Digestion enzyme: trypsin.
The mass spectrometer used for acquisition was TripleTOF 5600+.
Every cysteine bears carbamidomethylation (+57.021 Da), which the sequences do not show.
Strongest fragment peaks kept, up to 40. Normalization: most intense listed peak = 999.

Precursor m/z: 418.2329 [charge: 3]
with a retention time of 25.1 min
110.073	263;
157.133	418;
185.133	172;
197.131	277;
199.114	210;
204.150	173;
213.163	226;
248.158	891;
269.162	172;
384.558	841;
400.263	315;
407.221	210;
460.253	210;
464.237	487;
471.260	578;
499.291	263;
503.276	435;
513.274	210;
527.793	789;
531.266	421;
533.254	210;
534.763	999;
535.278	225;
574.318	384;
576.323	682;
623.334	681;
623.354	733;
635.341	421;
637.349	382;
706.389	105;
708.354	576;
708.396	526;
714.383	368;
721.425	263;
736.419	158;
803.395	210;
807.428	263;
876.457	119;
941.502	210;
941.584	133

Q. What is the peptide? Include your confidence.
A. TPLGGIHLSETK, probability 99%

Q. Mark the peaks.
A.
248.158 y2
464.237 y4
714.383 y6
941.502 y9
471.260 y9 2+
527.793 y10 2+
576.323 y11 2+
503.276 b10 2+
110.073 H immonium

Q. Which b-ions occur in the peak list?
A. b10.

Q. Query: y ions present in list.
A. y2, y4, y6, y9, y10 and y11.